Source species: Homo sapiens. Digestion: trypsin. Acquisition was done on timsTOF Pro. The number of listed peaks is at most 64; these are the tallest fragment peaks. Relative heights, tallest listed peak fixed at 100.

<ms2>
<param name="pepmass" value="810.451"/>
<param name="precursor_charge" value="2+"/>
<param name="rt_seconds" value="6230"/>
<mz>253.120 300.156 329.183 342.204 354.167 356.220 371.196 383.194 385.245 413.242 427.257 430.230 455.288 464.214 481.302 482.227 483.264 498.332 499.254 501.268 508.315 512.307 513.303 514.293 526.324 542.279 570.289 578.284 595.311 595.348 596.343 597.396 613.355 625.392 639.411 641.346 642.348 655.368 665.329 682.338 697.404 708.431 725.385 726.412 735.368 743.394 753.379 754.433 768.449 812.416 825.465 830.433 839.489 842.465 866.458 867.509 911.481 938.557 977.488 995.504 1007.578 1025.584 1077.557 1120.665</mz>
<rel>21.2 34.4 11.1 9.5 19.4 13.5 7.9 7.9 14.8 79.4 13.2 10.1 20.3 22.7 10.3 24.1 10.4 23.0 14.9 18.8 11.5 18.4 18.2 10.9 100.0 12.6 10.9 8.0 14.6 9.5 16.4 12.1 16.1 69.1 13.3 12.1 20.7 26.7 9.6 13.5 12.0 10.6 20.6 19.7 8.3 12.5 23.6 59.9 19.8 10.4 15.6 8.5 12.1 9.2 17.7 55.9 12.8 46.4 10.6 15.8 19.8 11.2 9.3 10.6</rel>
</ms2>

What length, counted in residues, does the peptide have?
It contains 15 residues.

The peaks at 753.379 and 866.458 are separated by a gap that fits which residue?
Peak-to-peak difference 113.079; matches leucine or isoleucine (L/I), residue mass 113.084.

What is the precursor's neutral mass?
In daltons, 1618.887, from (m/z − 1.00728) × 2.

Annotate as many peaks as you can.
253.120 is y2; 354.167 is y3; 482.227 is y4; 595.311 is y5; 682.338 is y6; 753.379 is y7; 866.458 is y8; 995.504 is y9; 300.156 is b3; 413.242 is b4; 526.324 is b5; 625.392 is b6; 754.433 is b7; 867.509 is b8; 938.557 is b9; 1025.584 is b10; 464.214 is y4-H2O; 578.284 is y5-NH3; 735.368 is y7-H2O; 977.488 is y9-H2O; 1077.557 is y10-NH3; 508.315 is b5-H2O; 1007.578 is b10-H2O; 1120.665 is b11-H2O; 385.245 is a4; 498.332 is a5; 597.396 is a6; 329.183 is internal-SLQ; 342.204 is internal-VEL; 356.220 is internal-ELL; 430.230 is internal-SLQT; 455.288 is internal-VELL

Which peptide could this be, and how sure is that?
{"AVELLVELASLQTSF": "near certain"}

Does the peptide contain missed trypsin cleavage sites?
Missed sites: 0.

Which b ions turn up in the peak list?
b3, b4, b5, b6, b7, b8, b9 and b10.

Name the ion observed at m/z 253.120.
The ion y2 accounts for m/z 253.120: the last 2 residues (SF), charge 1+.